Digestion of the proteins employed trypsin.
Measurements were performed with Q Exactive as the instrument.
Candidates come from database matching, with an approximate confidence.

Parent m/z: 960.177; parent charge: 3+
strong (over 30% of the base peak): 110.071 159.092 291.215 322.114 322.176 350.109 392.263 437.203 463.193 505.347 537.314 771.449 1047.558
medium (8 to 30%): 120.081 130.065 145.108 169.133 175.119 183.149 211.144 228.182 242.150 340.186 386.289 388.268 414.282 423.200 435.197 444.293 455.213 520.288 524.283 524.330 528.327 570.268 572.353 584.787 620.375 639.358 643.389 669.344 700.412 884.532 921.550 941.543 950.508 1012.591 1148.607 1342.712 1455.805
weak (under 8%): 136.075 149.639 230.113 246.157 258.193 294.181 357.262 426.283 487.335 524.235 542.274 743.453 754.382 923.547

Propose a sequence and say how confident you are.
(itraq4)-VLSQAGALQLGADFSQTPPVDDVLHR
Assignment confidence: 0.99

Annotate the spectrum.
771.449 = b7; 1047.558 = y9; 110.071 = Imm-H; 700.412 = b6; 145.108 = intact tag; 175.119 = y1; 950.508 = y8; 524.330 = y4; 639.358 = y5; 884.532 = b8; 572.353 = b4; 120.081 = Imm-F; 643.389 = b5; 524.283 = y9++; 242.150 = int. GAL; 1148.607 = y10; 1012.591 = b9; 444.293 = b3; 524.235 = int. PPVDD; 426.283 = b3-H2O; 743.453 = a7; 754.382 = y6; 357.262 = b2; 294.181 = int. PPV

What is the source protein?
Prominin-2 (Prom2, Q3UUY6), residues 311 to 336.

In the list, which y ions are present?
y1, y4, y5, y6, y8, y9 and y10.